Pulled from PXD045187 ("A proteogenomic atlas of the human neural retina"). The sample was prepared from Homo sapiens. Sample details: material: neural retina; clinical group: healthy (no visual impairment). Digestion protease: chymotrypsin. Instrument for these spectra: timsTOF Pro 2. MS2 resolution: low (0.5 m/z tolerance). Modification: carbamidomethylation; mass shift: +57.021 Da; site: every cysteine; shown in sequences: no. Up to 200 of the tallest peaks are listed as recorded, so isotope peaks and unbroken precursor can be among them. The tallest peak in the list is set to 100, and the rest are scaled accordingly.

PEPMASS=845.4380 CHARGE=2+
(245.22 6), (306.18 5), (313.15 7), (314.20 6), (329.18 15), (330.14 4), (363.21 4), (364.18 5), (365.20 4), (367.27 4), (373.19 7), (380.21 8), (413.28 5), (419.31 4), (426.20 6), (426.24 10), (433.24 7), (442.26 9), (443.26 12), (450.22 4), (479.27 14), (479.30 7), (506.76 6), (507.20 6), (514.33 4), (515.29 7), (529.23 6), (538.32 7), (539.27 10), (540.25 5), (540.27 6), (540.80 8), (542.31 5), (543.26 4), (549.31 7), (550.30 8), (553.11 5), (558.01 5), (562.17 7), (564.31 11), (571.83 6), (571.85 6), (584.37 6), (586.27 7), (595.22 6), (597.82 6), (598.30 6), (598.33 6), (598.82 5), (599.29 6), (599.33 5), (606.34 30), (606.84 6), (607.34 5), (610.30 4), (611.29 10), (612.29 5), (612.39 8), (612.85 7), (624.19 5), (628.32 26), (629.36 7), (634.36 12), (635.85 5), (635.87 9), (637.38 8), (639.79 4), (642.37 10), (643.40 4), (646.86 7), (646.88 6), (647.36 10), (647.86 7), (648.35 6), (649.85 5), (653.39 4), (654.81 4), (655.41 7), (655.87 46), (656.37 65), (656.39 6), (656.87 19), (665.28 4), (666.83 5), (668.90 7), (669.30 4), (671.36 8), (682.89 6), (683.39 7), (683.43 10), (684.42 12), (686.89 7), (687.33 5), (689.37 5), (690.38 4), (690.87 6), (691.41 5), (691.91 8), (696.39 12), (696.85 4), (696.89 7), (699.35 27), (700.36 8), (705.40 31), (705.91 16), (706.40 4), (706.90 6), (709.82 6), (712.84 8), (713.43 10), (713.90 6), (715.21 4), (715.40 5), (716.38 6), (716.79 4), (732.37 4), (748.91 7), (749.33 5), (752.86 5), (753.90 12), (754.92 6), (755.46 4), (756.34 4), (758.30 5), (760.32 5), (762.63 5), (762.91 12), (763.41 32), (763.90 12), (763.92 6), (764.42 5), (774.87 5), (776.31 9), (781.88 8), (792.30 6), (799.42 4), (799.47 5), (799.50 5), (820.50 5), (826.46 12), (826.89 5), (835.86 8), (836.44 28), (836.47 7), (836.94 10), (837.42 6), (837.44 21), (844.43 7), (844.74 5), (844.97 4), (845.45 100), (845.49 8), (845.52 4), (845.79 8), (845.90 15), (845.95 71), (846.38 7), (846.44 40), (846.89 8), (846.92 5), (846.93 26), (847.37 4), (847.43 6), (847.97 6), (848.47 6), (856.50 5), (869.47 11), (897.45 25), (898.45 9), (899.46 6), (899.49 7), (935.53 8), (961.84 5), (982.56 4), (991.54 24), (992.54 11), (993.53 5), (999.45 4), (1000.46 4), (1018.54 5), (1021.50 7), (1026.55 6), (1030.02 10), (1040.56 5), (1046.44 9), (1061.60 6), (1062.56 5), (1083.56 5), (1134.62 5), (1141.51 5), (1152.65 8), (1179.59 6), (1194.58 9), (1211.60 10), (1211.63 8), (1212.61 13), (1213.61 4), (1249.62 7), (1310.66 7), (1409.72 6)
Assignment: QEALDAAGDKLVVVDF, probability 99%
Mods: none
Monoisotopic mass: 1688.8621 Da
Precursor error: -0.4 ppm
Bonds covered: 8 of 15
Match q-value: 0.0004
From protein: Thioredoxin (TXN, P10599)
Residues whose order the peaks leave open: Q1-A3, D5-A6, G8-K10, L11-V12, D15-F16
Peak annotations: 655.87 b13++; 705.40 b14++; 606.34 b12++; 836.44 parent-H2O++; 699.35 b7; 628.32 b6; 991.54 y9; 329.18 b3; 479.27 y4; 992.54 y9 iso1; 611.29 b6-NH3; 1211.60 b12; 539.27 b5-H2O; 1194.58 b12-NH3; 442.26 b4; 380.21 y3; 671.36 a7; 700.36 b7 iso1; 1310.66 b13; 629.36 b6 iso1; 1409.72 b14; 612.29 b6-NH3 iso1; 691.41 y6; 610.30 b6-H2O; 982.56 b10-NH3; 999.45 b10